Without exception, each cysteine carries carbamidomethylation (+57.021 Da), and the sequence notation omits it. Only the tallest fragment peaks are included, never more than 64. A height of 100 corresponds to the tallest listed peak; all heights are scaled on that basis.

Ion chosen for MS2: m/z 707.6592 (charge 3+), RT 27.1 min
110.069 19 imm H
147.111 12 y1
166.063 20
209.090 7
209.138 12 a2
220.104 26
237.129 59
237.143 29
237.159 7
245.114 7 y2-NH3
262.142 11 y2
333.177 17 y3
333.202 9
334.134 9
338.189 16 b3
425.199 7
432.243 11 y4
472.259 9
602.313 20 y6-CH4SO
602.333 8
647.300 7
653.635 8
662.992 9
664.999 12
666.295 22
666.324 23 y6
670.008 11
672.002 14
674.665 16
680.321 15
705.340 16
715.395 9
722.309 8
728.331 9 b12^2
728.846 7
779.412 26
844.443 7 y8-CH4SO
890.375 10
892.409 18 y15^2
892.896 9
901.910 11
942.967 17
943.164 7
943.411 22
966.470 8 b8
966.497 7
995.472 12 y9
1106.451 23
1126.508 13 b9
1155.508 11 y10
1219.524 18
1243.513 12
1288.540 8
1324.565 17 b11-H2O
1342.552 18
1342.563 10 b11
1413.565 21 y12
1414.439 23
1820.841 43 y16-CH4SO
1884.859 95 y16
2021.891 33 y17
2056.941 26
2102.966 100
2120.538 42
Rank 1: VHTVRDEECSELSM(ox)VADK
Posterior probability: 99%
Lower-ranked matches: -
Modifications: oxidation on M14; Calculated monoisotopic mass: 2119.9514 Da; Error: +2.0 ppm; Explained intensity: 38%; Bond coverage: 12 of 17; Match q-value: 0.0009

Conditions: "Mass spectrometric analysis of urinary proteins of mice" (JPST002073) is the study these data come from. This sample is of Mus musculus origin. Conditions of this sample: material: urine. The digest was prepared with trypsin. Instrument used: TripleTOF 5600.